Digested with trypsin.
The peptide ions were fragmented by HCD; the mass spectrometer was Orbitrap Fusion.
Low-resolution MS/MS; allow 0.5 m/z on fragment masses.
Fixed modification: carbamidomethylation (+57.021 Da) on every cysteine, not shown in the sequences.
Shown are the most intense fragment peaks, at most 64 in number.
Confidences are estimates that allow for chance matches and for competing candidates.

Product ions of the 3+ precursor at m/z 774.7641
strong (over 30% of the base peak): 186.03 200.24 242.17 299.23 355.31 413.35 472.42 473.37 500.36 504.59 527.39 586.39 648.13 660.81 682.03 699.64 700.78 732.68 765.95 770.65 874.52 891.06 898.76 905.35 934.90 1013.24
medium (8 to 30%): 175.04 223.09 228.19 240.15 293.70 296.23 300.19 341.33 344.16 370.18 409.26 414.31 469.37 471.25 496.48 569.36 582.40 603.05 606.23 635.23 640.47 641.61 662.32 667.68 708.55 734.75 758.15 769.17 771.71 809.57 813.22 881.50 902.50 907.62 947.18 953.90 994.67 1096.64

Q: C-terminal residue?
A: Arginine (R).

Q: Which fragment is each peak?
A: 175.04 -> y1+, 186.03 -> b2+, 299.23 -> b3+, 413.35 -> b4+, 472.42 -> y4+, 500.36 -> y9++, 586.39 -> y5+, 606.23 -> b12++, 635.23 -> y12++, 699.64 -> y6+, 700.78 -> y6+ 13C, 769.17 -> precursor-H2O+++, 770.65 -> y7+, 771.71 -> y7+ 13C, 898.76 -> y8+, 905.35 -> y17++

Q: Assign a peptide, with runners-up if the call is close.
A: ANLNTPEKVSVGLTQAINPVTR
Confidence: 99%

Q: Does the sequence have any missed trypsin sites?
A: Yes, 1; the enzyme did not cut after K8.